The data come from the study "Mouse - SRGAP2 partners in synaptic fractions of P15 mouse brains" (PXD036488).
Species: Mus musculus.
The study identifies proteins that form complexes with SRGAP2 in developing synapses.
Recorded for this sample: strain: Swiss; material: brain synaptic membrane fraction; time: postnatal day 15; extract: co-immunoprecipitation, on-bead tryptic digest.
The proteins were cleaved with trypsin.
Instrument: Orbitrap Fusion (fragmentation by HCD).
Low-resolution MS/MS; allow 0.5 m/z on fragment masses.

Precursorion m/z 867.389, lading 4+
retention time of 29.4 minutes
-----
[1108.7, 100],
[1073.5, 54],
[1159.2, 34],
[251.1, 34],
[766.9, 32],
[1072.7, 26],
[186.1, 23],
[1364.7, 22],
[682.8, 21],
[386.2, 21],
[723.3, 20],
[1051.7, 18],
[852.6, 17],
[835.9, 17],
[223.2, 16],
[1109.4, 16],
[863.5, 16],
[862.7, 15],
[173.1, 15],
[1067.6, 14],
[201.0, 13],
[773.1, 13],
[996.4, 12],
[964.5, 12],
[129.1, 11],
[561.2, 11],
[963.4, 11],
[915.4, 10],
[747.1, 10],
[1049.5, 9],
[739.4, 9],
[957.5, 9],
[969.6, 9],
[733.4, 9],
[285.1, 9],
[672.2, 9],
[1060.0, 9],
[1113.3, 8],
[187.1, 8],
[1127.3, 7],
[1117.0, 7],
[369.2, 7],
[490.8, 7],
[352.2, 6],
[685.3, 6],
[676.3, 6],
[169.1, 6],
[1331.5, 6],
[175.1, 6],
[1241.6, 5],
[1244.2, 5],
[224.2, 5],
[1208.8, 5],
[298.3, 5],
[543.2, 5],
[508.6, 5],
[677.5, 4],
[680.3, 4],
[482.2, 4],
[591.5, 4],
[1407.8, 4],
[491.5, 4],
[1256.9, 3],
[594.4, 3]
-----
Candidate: HLTQQDTRPAEQSLDM[Oxidation]DDKDYSEADGLSER
Certainty: 0.90
Modifications: oxidation on M16
Formula: C140H220N42O59S
Monoisotopic mass: 3465.5226 Da
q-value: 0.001
Organism: Mus musculus
Precursor neutral mass: 3465.527 Da
Matched peaks:
| m/z | ion |
|---|---|
| 175.1 | y1+ |
| 223.2 | a2+ |
| 251.1 | b2+ |
| 352.2 | b3+ |
| 482.2 | y9++ |
| 490.8 | b8++ |
| 543.2 | y5-H2O+ |
| 561.2 | y5+ |
| 676.3 | y6+ |
| 685.3 | y12++ |
| 723.3 | b6+ |
| 747.1 | b13++ or y7+ |
| 915.4 | y24+++ |
| 963.4 | y9+ |
| 969.6 | b25+++ |
| 1049.5 | b18++ or a9+ |
| 1241.6 | y11+ |